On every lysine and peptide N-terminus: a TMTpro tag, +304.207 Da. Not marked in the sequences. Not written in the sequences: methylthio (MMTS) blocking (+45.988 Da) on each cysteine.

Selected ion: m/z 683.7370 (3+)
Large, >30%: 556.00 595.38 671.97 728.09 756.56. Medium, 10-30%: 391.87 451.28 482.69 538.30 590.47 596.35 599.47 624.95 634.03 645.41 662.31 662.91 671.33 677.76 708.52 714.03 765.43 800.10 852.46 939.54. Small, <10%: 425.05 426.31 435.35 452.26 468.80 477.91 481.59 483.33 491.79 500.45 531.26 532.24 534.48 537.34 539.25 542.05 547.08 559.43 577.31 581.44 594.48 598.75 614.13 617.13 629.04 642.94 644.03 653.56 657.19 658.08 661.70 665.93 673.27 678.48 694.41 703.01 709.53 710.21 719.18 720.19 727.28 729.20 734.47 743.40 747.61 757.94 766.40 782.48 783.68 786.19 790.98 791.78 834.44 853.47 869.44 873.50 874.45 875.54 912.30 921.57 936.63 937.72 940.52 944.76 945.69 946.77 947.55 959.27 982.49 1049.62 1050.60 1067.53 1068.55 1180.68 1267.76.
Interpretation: NLLHSLQSSGIGSK 99%
Elemental formula: C77[13C]14H155N21[15N]4O27; Calculated mass: 2048.1875 Da; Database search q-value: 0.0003; Protein match: Stalled ribosome sensor GCN1 (GCN1, Q92616); Location: 88-101; Species: Homo sapiens
Annotation:
- y1, 451.28
- y2, 538.30
- y3, 595.38
- y4, 708.52
- y5, 765.43
- y6, 852.46
- y7, 939.54
- y8, 1067.53
- y8^2, 534.48
- y9, 1180.68
- y11^2, 703.01
- b2, 532.24
- b3, 645.41
- b4, 782.48
- b4^2, 391.87
- b5, 869.44
- b5^2, 435.35
- b6, 982.49
- b6^2, 491.79
- b7^2, 556.00
- b8^2, 599.47
- b9^2, 642.94
- b10^2, 671.33
- b11^2, 728.09
- b12^2, 756.56
- b13^2, 800.10
- y3-18, 577.31
- y8-17, 1050.60
- b8-18^2, 590.47
- b9-18^2, 634.03
- b10-18^2, 662.31
- p-18^3, 677.76
- y1+i, 452.26
- y2+i, 539.25
- y3+i, 596.35
- y4+i, 709.53
- y5+i, 766.40
- b4+i, 783.68
- y6+i, 853.47
- y7+i, 940.52
- y8+i, 1068.55

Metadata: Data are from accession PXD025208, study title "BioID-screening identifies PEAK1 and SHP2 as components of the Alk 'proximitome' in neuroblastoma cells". Sample origin: Homo sapiens. Sample details: strain: neuroblastoma cell line expressing inducible ALK-BirA*; material: cells; extract: streptavidin pull-down of biotinylated proteins. The proteins were cleaved with trypsin. Instrument and fragmentation method: Orbitrap Fusion Lumos, CID. Fragment masses are of low resolution, good to about 0.5 m/z.